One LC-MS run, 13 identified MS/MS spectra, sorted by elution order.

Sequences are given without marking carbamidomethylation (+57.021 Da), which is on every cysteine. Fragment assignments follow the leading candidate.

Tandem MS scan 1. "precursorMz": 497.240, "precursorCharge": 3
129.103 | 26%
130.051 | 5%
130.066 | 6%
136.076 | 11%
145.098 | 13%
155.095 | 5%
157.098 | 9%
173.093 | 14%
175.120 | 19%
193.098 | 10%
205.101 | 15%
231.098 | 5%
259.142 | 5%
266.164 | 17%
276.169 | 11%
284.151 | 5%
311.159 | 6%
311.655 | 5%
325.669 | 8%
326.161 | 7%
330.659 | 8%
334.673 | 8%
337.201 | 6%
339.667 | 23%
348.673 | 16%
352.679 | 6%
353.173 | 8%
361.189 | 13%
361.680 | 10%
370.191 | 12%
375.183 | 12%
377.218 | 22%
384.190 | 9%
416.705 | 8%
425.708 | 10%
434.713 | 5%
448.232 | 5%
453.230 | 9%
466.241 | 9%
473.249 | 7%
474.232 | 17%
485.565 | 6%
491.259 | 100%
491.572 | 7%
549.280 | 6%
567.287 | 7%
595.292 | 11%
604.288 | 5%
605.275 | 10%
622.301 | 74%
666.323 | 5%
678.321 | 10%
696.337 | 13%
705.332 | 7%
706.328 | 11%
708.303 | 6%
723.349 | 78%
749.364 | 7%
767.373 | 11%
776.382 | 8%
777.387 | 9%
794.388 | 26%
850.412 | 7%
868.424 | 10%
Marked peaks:
ion	m/z
y1	175.120
y2	276.169
y3	377.218
y4	491.259
y5	622.301
y5 2+	311.655
y6	723.349
y7	794.388
b2	266.164
b3	337.201
b4	466.241
b5	595.292
b6	696.337
b6 2+	348.673
b7	767.373
b7 2+	384.190
b8	868.424
b8 2+	434.713
y2-NH3	259.142
y4-H2O	473.249
y4-NH3	474.232
y5-H2O	604.288
y5-NH3	605.275
y6-H2O	705.332
y6-NH3	706.328
y6-H2O 2+	353.173
y7-H2O	776.382
b4-H2O	448.232
b6-H2O	678.321
b6-H2O 2+	339.667
b7-H2O	749.364
b7-H2O 2+	375.183
b8-H2O	850.412
b8-H2O 2+	425.708
precursor-NH3 3+	491.572
int(TA-CO)	145.098
int(TA)	173.093
int(ET)	231.098
Suggested sequence: HKAEETATMNTTR
Estimated probability: 99%
Cleavages seen: 11 of 12 | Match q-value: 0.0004 | Neutral mass: 1488.698 Da

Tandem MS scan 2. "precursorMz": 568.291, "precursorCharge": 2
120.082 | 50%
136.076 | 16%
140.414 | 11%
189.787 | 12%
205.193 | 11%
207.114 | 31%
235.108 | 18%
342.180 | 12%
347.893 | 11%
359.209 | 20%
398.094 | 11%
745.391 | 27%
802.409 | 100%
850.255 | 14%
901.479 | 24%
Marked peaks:
ion	m/z
y3	359.209
y7	745.391
y8	802.409
y9	901.479
b2	235.108
y3-NH3	342.180
a2	207.114
immonium F	120.082
Suggested sequence: FSVGGTVEPSR
Estimated probability: 90%
Cleavages seen: 4 of 10 | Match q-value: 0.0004 | Neutral mass: 1134.567 Da

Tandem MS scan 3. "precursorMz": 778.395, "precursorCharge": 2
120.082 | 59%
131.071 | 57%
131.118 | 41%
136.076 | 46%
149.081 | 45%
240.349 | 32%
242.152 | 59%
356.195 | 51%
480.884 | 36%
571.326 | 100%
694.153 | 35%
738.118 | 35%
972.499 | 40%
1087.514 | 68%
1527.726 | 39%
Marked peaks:
ion	m/z
y5	571.326
y8	972.499
y9	1087.514
b2	242.152
b3	356.195
Suggested sequence: LQNLDWSQPQQAK
Estimated probability: 90%
Cleavages seen: 5 of 12 | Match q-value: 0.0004 | Neutral mass: 1554.775 Da

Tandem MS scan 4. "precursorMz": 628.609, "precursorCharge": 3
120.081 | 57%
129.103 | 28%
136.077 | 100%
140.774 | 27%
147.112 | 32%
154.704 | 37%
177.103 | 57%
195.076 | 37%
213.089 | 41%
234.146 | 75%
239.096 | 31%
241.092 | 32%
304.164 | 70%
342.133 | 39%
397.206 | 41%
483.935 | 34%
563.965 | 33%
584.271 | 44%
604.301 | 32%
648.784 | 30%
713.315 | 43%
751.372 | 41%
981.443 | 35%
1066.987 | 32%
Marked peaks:
ion	m/z
y2	304.164
y5	604.301
y6	751.372
y8	981.443
y10 2+	584.271
y11 2+	648.784
y12 2+	713.315
b2-H2O	213.089
b3-H2O	342.133
immonium F	120.081
Suggested sequence: ETEVEESVDDFGKDER
Estimated probability: 90%
Cleavages seen: 7 of 15 | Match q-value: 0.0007 | Neutral mass: 1882.805 Da

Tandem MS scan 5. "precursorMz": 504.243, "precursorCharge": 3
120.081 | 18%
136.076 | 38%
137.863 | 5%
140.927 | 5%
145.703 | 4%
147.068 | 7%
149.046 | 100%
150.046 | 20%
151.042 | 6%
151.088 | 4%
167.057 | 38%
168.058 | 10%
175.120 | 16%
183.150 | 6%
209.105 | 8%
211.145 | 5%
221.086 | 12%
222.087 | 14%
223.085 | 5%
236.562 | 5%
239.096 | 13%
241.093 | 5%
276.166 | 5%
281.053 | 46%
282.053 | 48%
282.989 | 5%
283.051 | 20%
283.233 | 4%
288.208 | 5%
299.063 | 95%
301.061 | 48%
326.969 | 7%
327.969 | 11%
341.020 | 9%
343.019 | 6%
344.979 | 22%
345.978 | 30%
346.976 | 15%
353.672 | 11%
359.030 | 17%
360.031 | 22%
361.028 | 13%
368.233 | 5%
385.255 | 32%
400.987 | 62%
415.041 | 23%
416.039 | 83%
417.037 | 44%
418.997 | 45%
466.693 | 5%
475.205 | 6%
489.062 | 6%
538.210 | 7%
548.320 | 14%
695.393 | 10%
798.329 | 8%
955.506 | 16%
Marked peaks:
ion	m/z
y1	175.120
y2	288.208
y3	385.255
y4	548.320
y5	695.393
y7	955.506
y3-NH3	368.233
b5-H2O	538.210
b7-H2O	798.329
immonium F	120.081
immonium Y	136.076
Suggested sequence: EAM[Oxidation]AHPYFYPIR
Estimated probability: 90%
Cleavages seen: 6 of 11 | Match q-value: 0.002 | Neutral mass: 1509.707 Da

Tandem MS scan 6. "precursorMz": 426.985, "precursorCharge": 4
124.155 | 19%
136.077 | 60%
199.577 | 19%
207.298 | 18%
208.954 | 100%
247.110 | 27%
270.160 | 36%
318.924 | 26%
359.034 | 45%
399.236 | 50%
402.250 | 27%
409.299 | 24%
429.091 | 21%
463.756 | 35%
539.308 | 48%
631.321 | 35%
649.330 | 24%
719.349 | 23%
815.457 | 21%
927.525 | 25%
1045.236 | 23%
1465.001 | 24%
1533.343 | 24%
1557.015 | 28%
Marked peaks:
ion	m/z
y4	402.250
y5	539.308
y5 2+	270.160
y7	815.457
b3	399.236
b5	649.330
y8-NH3 2+	463.756
b5-H2O	631.321
immonium Y	136.077
Suggested sequence: RIEYSLQYIHGIGR
Estimated probability: 90%
Cleavages seen: 5 of 13 | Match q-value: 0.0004 | Neutral mass: 1703.911 Da

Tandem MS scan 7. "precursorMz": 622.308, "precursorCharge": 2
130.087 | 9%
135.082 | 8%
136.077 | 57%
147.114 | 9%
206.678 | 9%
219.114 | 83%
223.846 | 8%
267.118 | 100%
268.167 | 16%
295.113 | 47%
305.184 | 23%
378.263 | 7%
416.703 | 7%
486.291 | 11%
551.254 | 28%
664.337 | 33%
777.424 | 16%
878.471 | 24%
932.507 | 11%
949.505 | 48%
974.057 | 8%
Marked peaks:
ion	m/z
y1	147.114
y3	305.184
y5	551.254
y6	664.337
y7	777.424
y8	878.471
y9	949.505
b2	295.113
y1-NH3	130.087
a2	267.118
immonium Y	136.077
Suggested sequence: YMATIIMDSAK
Estimated probability: 99%
Cleavages seen: 7 of 10 | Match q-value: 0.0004 | Neutral mass: 1242.601 Da

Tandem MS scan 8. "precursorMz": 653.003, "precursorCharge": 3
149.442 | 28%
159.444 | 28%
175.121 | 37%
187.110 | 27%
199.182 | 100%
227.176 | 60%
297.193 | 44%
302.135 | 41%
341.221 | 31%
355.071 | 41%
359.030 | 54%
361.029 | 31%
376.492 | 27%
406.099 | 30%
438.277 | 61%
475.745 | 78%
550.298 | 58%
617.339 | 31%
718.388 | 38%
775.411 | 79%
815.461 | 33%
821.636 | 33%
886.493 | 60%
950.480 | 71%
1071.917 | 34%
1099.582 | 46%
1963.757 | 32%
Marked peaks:
ion	m/z
y1	175.121
y7	617.339
y8	718.388
y9	775.411
y13	1099.582
y13 2+	550.298
b2	187.110
b3	302.135
Suggested sequence: VSDVSQEIPGGIGTGTGGGLR
Estimated probability: 90%
Cleavages seen: 7 of 20 | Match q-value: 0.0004 | Neutral mass: 1955.987 Da

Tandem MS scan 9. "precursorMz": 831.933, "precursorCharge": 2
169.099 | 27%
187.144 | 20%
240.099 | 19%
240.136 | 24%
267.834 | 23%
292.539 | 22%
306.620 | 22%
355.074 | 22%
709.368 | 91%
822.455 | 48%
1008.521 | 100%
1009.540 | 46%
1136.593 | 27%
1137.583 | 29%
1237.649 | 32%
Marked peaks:
ion	m/z
y6	709.368
y7	822.455
y9	1136.593
y10	1237.649
b3-H2O	240.136
int(PA)	169.099
Suggested sequence: IGSPATQWISVYNAR
Estimated probability: 90%
Cleavages seen: 4 of 14 | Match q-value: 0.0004 | Neutral mass: 1661.851 Da

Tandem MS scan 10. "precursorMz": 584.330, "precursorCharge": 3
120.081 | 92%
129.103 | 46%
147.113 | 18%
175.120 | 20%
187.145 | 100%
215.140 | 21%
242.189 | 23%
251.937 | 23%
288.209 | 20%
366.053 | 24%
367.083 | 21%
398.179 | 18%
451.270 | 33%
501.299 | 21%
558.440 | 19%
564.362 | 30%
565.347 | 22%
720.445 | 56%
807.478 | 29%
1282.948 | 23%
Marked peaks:
ion	m/z
y1	175.120
y2	288.209
y3	451.270
y6	720.445
y7	807.478
b2	215.140
a2	187.145
int(LK)	242.189
immonium F	120.081
Suggested sequence: TILKDPEFSGVLYLR
Estimated probability: 90%
Cleavages seen: 6 of 14 | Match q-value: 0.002 | Neutral mass: 1749.968 Da

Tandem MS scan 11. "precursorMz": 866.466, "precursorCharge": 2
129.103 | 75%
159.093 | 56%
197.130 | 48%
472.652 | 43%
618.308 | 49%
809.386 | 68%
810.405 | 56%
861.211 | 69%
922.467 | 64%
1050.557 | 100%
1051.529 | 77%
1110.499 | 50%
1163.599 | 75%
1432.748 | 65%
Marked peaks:
ion	m/z
y6	809.386
y7	922.467
y9	1163.599
y12	1432.748
Suggested sequence: LSVPTAIQLYDLQDR
Estimated probability: 90%
Cleavages seen: 4 of 14 | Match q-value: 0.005 | Neutral mass: 1730.917 Da

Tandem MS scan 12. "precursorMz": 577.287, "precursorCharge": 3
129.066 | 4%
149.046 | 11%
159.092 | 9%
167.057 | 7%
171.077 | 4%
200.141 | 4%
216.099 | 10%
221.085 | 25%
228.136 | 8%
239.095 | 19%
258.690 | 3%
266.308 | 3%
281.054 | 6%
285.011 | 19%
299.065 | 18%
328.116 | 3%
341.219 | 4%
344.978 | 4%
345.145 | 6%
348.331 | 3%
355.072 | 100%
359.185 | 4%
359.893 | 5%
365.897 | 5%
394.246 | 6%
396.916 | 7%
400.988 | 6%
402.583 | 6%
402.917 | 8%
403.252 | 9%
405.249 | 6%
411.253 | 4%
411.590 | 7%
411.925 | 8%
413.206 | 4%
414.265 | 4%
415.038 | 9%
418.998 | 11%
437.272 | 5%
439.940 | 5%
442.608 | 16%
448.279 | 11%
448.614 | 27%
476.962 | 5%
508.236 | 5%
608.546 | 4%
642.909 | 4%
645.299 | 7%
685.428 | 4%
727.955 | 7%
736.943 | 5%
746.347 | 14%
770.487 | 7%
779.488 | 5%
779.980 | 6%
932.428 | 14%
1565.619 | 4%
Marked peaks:
ion	m/z
y3	508.236
y4	645.299
y5	746.347
y6	932.428
b2	216.099
b3	345.145
b3-NH3	328.116
immonium W	159.092
Suggested sequence: TNELLNLWTHM[Oxidation]WR
Estimated probability: 90%
Cleavages seen: 6 of 12 | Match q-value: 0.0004 | Neutral mass: 1728.839 Da

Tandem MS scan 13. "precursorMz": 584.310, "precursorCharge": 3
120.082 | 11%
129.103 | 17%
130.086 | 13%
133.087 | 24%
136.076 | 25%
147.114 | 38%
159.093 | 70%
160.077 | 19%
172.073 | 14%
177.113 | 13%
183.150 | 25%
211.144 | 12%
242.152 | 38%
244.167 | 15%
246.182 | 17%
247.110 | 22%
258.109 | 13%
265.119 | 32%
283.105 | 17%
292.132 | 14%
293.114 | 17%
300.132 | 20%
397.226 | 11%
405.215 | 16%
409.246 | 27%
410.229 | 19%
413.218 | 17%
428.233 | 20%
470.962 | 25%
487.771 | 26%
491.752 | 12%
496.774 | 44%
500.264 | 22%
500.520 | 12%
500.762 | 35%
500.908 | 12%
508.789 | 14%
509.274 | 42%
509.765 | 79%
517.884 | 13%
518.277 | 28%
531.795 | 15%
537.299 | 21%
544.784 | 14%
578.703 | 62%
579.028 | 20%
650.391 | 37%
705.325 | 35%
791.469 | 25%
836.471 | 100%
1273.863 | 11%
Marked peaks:
ion	m/z
y1	147.114
y2	246.182
y3	409.246
y5	650.391
y6	836.471
b2	293.114
b6	705.325
y1-H2O	129.103
y1-NH3	130.086
y6-NH3 2+	410.229
a2	265.119
int(QGN)	300.132
int(PLW)	397.226
int(YLQ)	405.215
int(LQGN)	413.218
int(WLQ)	428.233
immonium Y	136.076
immonium W	159.093
Suggested sequence: EYLQGNPLWLQYVK
Estimated probability: 99%
Cleavages seen: 7 of 13 | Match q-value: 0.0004 | Neutral mass: 1749.908 Da

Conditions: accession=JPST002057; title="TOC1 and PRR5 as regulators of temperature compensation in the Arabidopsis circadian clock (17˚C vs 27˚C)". Organism: Arabidopsis thaliana. Enzymatic digestion was performed using trypsin. Tandem mass spectra were obtained on Orbitrap Exploris 480 by means of HCD fragmentation.